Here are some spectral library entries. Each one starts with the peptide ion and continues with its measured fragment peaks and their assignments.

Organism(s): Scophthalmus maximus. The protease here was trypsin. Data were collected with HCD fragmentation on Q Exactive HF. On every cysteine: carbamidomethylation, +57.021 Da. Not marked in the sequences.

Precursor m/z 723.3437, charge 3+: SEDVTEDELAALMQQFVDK
110.071 403
120.081 999 Imm-F
129.067 150
129.102 465 y1-H2O
136.075 545
139.321 148
143.117 206
147.113 357 y1
157.133 193
159.092 188
171.114 205
175.119 305
185.165 188
187.107 155
189.088 474 a2
199.180 430
201.124 310
213.159 172
214.121 183
215.140 178
217.083 486 b2
217.136 221
225.976 288
227.177 582
243.134 214
262.141 352 y2
279.134 237
332.109 413 b3
508.278 382 y4
545.742 180
568.809 405
605.307 190
618.312 212
636.338 243 y5
655.816 186
705.349 199
713.881 252
714.365 291
746.409 160
747.381 282 y6-NH3
764.401 456 y6
765.372 249
779.413 172
785.404 180
806.094 216
806.419 714
855.454 192
895.429 895 y7
905.344 363 b8
984.503 220
1008.517 432 y8
1079.544 420 y9
1115.583 233
1134.817 185
1150.586 308 y10
Chance of being right: 99%

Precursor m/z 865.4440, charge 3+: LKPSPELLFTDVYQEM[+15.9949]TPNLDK
110.072 69
120.081 434 Imm-F
129.102 999 y1-H2O
130.087 60 y1-NH3
136.076 615 Imm-Y
147.113 173 y1
159.091 59
175.119 83
217.083 58 TD internal
227.103 65 PE internal
230.113 147
242.186 276 b2
262.139 230 y2
292.129 143 YQ internal
364.152 95 FTD internal
411.191 67
440.213 66 PNLD internal
524.277 83
537.256 102 y9-H2O++
586.319 547 y5
610.267 62
621.346 147 b11++
627.789 87 y10++
628.297 95
637.353 164 PSPELL internal
656.883 105
687.371 299 y6
723.331 59
765.457 166 b7
770.415 59
784.428 105
817.409 86
834.401 381 y7
856.435 62
856.935 79
857.419 58
859.426 79 p-H2O+++
860.442 63
878.534 196 b8
899.447 133 y8-CH4SO
906.455 64
945.439 110 y8-H2O
963.446 519 y8
965.463 83
982.495 62
1000.500 220
1010.490 76
1025.578 126
1028.517 78
1073.510 116 y9-H2O
1074.481 216 y9-NH3
1076.517 61 y18-NH3++
1091.507 315 y9
1099.572 105
1101.543 59 b19-H2O++
1190.575 87 y10-CH4SO
1219.542 76
1237.600 76
1241.670 356 b11
1254.571 366 y10
1256.607 82
1340.746 290 b12
1503.824 107 b13
1505.778 57
Chance of being right: 99%

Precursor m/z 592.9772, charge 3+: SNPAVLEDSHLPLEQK
110.071 261 Imm-H
115.050 256
120.081 112
129.102 302 y1-H2O
130.087 100 y1-NH3
136.076 233
141.102 325 PA-CO internal
143.118 74
147.113 217 y1
157.061 393
167.045 115
169.097 596 PA internal
174.088 151 a2
175.119 114
185.056 323 b2-NH3
202.082 760 b2
249.161 82
257.162 77 y2-H2O
258.145 174 y2-NH3
268.166 346 PAV internal
275.171 194 y2
282.109 78 b3-NH3
299.136 69 b3
340.185 74 PLE internal
353.146 117 b4-NH3
386.204 85 y3-H2O
404.214 84 y3
411.213 121
425.208 234
476.267 146 y8++
481.752 117
525.951 999 y14+++
528.285 157
533.780 111 y9++
552.618 77
583.275 68
598.305 217 y10++
609.818 134
614.351 984 y5
625.323 118 PAVLED internal
654.845 480 y11++
695.341 151
704.379 545 y12++
709.880 110
727.440 216 y6
739.895 402 y13++
765.392 122
765.908 69
779.911 75 y14-NH3++
788.424 746 y14++
794.399 96
849.410 182
865.467 101
934.495 83 y8-NH3
951.525 89 y8
962.493 197
1055.572 81
1066.562 142 y9
1067.549 76
1172.636 69
1195.597 186 y10
1301.685 77
1302.675 82
1308.676 156 y11
Chance of being right: 99%